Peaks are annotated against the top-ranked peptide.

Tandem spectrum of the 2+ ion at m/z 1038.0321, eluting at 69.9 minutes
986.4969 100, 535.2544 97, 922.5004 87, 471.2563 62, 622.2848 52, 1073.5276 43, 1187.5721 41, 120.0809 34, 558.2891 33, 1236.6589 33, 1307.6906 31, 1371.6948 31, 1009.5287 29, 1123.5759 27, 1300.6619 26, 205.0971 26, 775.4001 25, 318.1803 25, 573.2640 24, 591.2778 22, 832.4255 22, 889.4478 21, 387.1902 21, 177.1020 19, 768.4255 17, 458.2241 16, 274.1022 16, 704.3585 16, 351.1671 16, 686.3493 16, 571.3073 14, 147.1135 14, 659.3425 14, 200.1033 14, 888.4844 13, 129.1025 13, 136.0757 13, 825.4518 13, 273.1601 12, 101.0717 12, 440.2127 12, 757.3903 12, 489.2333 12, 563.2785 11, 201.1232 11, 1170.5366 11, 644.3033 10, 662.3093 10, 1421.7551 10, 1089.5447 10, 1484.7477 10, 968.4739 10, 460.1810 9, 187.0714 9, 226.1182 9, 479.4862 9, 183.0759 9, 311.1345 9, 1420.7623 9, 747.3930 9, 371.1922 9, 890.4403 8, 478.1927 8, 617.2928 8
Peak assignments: F immonium = 120.0809; y1-H2O = 129.1025; y1 = 147.1135; a2 = 177.1020; int(GE) = 187.0714; int(LS) = 201.1232; b2 = 205.0971; int(SGE) = 274.1022; b3 = 318.1803; y3 = 351.1671; int(GELA) = 371.1922; int(LSGE) = 387.1902; y5-CH4SO = 471.2563; y5 = 535.2544; y6-CH4SO = 558.2891; a6 = 563.2785; b6-H2O = 573.2640; b6 = 591.2778; y6 = 622.2848; y14++ = 686.3493; b7 = 704.3585; b8-H2O = 757.3903; y8-CH4SO = 768.4255; b8 = 775.4001; y9-CH4SO = 825.4518; y8 = 832.4255; b9 = 888.4844; y9 = 889.4478; y10-CH4SO = 922.5004; y10-H2O = 968.4739; y10 = 986.4969; y20++ = 1009.5287; y11 = 1073.5276; b11 = 1089.5447; y12-CH4SO = 1123.5759; y12-NH3 = 1170.5366; y12 = 1187.5721; y13-CH4SO = 1236.6589; y13 = 1300.6619; y14-CH4SO = 1307.6906; y14 = 1371.6948
Candidates:
1. GFLSGELALNSPGPLSPSGM(+15.99)K - 99%
Chemical formula: C91H147N23O30S; Error: +4.4 ppm; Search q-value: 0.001; Taxon: Homo sapiens; Precursor neutral mass: 2074.050 Da; Residues the ladder does not order: S4-E6, P14-L15, P17-S18, G19-M20

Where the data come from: This sample is of Homo sapiens origin. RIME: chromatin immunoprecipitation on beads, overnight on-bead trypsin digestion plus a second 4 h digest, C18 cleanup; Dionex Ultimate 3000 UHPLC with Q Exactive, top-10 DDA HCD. Peptides were produced with trypsin as the protease. Instrument: Q Exactive, HCD.